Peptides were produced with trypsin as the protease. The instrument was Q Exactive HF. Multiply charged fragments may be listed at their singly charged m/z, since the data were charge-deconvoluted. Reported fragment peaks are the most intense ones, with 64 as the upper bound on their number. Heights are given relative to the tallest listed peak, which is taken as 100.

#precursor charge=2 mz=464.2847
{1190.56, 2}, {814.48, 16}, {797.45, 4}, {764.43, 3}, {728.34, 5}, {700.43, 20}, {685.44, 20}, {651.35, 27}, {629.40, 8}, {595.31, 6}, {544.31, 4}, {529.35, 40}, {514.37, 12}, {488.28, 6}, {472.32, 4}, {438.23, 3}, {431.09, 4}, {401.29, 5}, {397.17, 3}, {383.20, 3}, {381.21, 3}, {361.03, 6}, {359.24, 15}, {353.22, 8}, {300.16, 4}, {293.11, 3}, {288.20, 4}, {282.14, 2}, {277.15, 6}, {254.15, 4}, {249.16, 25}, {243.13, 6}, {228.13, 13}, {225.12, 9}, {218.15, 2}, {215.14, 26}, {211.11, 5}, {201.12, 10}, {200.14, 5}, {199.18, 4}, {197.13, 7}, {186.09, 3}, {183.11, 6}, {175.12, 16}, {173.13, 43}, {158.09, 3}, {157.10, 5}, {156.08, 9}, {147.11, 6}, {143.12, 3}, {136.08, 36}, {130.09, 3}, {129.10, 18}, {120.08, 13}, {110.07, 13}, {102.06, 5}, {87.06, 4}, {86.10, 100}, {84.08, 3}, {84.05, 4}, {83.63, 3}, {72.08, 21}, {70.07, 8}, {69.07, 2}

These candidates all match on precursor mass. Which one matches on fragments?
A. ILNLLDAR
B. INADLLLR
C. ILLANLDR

Choose B, INADLLLR. Matched fragment ions of the b and y series: 2 for A, 8 for B and 2 for C.

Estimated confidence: 99%
Labelled peaks:
86.10: imm. L/I
87.06: imm. N
158.09: y1-17
175.12: y1
200.14: a2
211.11: b2-17
228.13: b2
282.14: b3-17
288.20: y2
300.16: internal ADL
397.17: b4-17
401.29: y3
514.37: y4
629.40: y5
700.43: y6
797.45: y7-17
814.48: y7